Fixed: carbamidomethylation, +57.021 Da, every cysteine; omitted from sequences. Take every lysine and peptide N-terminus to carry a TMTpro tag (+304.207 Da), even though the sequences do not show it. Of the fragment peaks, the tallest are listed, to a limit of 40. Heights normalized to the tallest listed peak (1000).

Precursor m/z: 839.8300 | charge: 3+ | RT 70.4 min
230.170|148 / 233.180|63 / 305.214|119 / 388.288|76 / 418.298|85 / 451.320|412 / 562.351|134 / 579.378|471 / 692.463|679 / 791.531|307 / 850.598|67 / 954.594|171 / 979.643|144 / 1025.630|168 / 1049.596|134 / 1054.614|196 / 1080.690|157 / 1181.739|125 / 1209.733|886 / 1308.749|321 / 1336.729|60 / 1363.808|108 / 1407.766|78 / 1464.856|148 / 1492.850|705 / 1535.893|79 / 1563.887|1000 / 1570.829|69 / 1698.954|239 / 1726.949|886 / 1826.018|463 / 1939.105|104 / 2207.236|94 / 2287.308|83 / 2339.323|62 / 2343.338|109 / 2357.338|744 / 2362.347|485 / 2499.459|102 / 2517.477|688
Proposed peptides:
1. LKETEPGEAYVIQK, very high
Mods: only the fixed ones | Formula: C96[13C]21H192N20[15N]6O33 | Explained intensity: 78% | Bond coverage: 12 of 13 | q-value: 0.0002 | Protein: Microtubule-associated protein 1B (Map1b, P15205) | Location: 860-873 | Species: Rattus norvegicus | Precursor neutral mass: 2516.468 Da
Peak identities:
230.170|148 = ? / 233.180|63 = ? / 305.214|119 = whole tag / 388.288|76 = ? / 418.298|85 = b1 / 451.320|412 = y1 / 562.351|134 = y2-NH3 / 579.378|471 = y2 / 692.463|679 = y3 / 791.531|307 = y4 / 850.598|67 = b2 / 954.594|171 = y5 / 979.643|144 = b3 / 1025.630|168 = y6 / 1049.596|134 = ? / 1054.614|196 = ? / 1080.690|157 = b4 / 1181.739|125 = a5 / 1209.733|886 = b5 / 1308.749|321 = y9 / 1336.729|60 = ? / 1363.808|108 = b7 / 1407.766|78 = ? / 1464.856|148 = a8 / 1492.850|705 = b8 / 1535.893|79 = a9 / 1563.887|1000 = b9 / 1570.829|69 = ? / 1698.954|239 = a10 / 1726.949|886 = b10 / 1826.018|463 = b11 / 1939.105|104 = b12 / 2207.236|94 = ? / 2287.308|83 = ? / 2339.323|62 = ? / 2343.338|109 = ? / 2357.338|744 = ? / 2362.347|485 = ? / 2499.459|102 = ? / 2517.477|688 = parent

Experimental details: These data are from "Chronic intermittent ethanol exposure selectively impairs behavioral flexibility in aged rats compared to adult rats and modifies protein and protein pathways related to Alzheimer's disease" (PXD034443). The biological source of the sample is Rattus norvegicus. Proteins were cut into peptides with trypsin. Instrument used: Q Exactive HF.